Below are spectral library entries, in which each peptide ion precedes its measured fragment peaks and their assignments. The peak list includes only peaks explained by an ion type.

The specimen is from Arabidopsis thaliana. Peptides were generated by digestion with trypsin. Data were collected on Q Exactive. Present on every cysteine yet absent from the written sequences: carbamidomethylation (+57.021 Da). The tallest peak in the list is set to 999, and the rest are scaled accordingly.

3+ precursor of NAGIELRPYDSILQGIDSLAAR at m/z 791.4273
517.309 310 y5
632.344 202 y6
745.425 107 y7
754.418 98 b7
802.444 999 y8
913.478 115 y9-NH3
930.501 215 y9
944.511 95 y17++
1043.577 422 y10
1094.089 520 y20++
1129.570 145 b10
1216.609 422 b11
1329.672 403 b12
1442.763 502 b13
Estimated probability: 99%

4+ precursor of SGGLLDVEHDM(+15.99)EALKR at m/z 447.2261
416.296 85 y3
453.551 77 y11+++
476.256 257 y8-CH4SO++
487.333 119 y4
491.245 138 y12+++
508.252 409 y8++
540.777 120 y9-CH4SO++
563.769 179 y9-H2O++
572.775 236 y9++
616.378 78 y5
622.310 410 y10++
647.823 575 y11-CH4SO++
670.814 131 y11-H2O++
679.822 999 y11++
699.418 140 y6-CH4SO
704.363 447 y12-CH4SO++
727.356 69 y12-H2O++
736.367 774 y12++
745.414 32 y6-H2O
763.409 91 y6
814.443 293 y7-CH4SO
878.443 185 y7
951.504 150 y8-CH4SO
1015.502 129 y8
1080.546 80 y9-CH4SO
Estimated probability: 99%

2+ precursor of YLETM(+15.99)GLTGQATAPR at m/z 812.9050
444.258 104 y4
515.288 113 y5
626.317 60 y6-NH3
700.374 496 y7
801.423 937 y8
914.498 159 y9
971.524 999 y10
1054.569 129 y11-CH4SO
1118.572 470 y11
1155.616 250 y12-CH4SO
1219.616 209 y12
1264.590 138 b12-H2O
1284.659 406 y13-CH4SO
Estimated probability: 99%